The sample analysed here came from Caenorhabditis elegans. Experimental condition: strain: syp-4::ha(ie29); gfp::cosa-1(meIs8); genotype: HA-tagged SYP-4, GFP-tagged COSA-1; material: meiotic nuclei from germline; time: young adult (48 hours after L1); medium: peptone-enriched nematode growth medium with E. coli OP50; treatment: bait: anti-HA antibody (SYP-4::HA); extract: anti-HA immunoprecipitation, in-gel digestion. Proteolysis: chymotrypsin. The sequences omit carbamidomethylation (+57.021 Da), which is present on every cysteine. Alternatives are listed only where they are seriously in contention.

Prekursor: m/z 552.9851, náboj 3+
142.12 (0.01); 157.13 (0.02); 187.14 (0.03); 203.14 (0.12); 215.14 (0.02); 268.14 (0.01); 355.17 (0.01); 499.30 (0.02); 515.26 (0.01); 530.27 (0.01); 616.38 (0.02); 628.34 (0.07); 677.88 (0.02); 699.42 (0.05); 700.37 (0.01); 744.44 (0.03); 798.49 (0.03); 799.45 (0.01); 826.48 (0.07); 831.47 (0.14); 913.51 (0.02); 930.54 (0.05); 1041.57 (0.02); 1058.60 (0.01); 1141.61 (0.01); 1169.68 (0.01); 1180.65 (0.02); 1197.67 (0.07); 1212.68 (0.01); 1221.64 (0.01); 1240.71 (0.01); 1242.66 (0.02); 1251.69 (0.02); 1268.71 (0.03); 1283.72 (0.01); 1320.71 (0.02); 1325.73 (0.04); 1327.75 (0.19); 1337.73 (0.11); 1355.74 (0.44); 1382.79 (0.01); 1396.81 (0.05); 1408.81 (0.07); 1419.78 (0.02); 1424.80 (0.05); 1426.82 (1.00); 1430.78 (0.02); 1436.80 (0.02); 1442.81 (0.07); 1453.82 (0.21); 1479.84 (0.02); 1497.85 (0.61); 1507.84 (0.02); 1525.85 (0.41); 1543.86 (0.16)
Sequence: ITQREVVSQRASVAL
Assignment confidence: very strong, 99%
Not ruled out: none
Molecular formula: C70H125N23O23
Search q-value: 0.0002
From protein: Mitochondrial prohibitin complex protein 1 (phb-1, Q9BKU4)
Measured neutral mass: 1655.933 Da
Specificity: one end was not made by the enzyme
Residues the ladder does not order: Q3-R4
Identified fragments:
ion	m/z
y2 +AL	203.14
y6	616.38
y7 +Q	744.44
y8 +S	831.47
y9 +V	930.54
y13	1442.81
y14 +T	1543.86
b2 +IT	215.14
b4 +QR	499.30
b5 +E	628.34
b7 +VV	826.48
b8 +S	913.51
b9 +Q	1041.57
b10 +R	1197.67
b11 +A	1268.71
b12 +S	1355.74
b14 +VA	1525.85
y13-H2O	1424.80
b10-NH3	1180.65
b11-NH3	1251.69
b12-H2O	1337.73
b13-H2O	1436.80
b14-H2O	1507.84
a2	187.14
a7	798.49
a10	1169.68
a11	1240.71
a12	1327.75
a14	1497.85
internal TQRE	515.26